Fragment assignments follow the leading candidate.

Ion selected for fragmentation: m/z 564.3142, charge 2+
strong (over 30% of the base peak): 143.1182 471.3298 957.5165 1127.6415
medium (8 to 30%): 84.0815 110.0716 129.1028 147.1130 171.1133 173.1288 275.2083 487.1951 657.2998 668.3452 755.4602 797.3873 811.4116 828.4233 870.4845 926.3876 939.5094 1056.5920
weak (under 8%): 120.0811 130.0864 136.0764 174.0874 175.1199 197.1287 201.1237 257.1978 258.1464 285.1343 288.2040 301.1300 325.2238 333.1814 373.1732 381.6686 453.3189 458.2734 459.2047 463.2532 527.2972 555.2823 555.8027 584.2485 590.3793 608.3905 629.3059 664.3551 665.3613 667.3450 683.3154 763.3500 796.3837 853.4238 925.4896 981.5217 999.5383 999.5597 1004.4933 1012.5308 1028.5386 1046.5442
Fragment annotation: imm. K-NH3 = 84.0815, imm. H = 110.0716, imm. F = 120.0811, y1-H2O = 129.1028, y1-NH3 = 130.0864, a2 = 143.1182, y1 = 147.1130, b2 = 171.1133, int PV = 197.1287, y2-H2O = 257.1978, b3 = 258.1464, y2 = 275.2083, int FH = 285.1343, int PVK = 325.2238, b4 = 373.1732, y4-H2O = 453.3189, y4 = 471.3298, int SDFH = 487.1951, parent-NH3++ = 555.8027, y5 = 608.3905, a6 = 629.3059, b6 = 657.2998, y6 = 755.4602, b8 = 853.4238, y7 = 870.4845, y8-H2O = 939.5094, y8 = 957.5165, b9 = 981.5217, y9 = 1056.5920
Candidate peptides:
1) AVSDFHPVKK, almost certain
PTMs: none
Molecular formula: C52H82N14O14
Calculated monoisotopic mass: 1126.6135 Da
Share of listed intensity explained: 68%
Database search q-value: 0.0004
Precursor neutral mass: 1126.614 Da
Stretches of unproven order: P7-V8

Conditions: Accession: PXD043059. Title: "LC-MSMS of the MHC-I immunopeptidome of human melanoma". The sample was sourced from Homo sapiens. Sample conditions: extract: MHC class I immunoprecipitated peptides. Peptides analyzed as is, no protease digest. Measurements were performed with orbitrap as the instrument.